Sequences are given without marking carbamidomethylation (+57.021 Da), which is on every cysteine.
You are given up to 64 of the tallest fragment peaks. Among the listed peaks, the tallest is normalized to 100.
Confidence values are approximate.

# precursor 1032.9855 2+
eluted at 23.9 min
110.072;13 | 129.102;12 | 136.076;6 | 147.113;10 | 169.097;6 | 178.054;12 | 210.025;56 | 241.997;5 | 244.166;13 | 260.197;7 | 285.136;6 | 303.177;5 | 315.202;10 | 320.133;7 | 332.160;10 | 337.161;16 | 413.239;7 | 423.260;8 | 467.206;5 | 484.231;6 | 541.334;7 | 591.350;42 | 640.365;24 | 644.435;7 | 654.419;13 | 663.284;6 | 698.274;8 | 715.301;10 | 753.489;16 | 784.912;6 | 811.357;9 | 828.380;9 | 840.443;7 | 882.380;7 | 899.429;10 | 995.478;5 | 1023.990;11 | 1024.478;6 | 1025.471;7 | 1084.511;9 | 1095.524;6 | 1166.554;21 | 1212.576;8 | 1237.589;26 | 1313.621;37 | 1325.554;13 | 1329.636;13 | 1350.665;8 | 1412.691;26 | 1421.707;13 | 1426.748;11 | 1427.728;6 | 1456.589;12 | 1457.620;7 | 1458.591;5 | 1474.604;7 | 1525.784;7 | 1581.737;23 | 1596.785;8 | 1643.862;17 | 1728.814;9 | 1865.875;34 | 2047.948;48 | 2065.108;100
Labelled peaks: y1 = 147.113, y2 = 260.197, y3 = 423.260, y5 = 591.350, y9 = 1095.524, y10 = 1166.554, y11 = 1237.589, y12 = 1350.665, y13 = 1421.707, y14 = 1581.737, y15 = 1728.814, y16 = 1865.875, b3 = 337.161, b4 = 484.231, b6 = 715.301, b7 = 828.380, b8 = 899.429, b10 = 1084.511, b13 = 1474.604, y1-H2O = 129.102, b3-NH3 = 320.133, b4-NH3 = 467.206, b6-NH3 = 698.274, b7-NH3 = 811.357, b8-NH3 = 882.380, b13-H2O = 1456.589, precursor-H2O^2 = 1023.990, precursor-NH3^2 = 1024.478, PA internal = 169.097, HF internal = 285.136, PAY internal = 332.160, Imm-H = 110.072, Imm-Y = 136.076
Putative peptide: QAHFCALAANCTEPAYIK
P(correct): 99%
Modifications: only the fixed ones; Molecular formula: C90H137N25O27S2; Precursor mass error: +0.4 ppm; Bond coverage: 13 of 17
Probably co-isolated: KLVEAIVTQEDAEPVEAPK, charge 2, m/z 1033.55; its peaks: y2 = 244.166, y3 = 315.202, b5 = 541.334, y6 = 640.365, b6 = 654.419, b7 = 753.489, y8 = 840.443, y11 = 1212.576, y12 = 1313.621, y13 = 1412.691, b13 = 1426.748, y14 = 1525.784

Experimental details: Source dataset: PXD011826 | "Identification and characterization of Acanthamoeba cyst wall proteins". Sample species: Acanthamoeba castellanii str. Neff. Proteomic identification of cyst wall proteins of Acanthamoeba castellanii from purified mature cyst walls. Biological replicates were digested in solution or in gel with trypsin or chymotrypsin and analysed by LC-MS/MS to identify lectin families. Recorded for this sample: strain: Neff; material: purified mature cyst walls. Proteolysis: trypsin.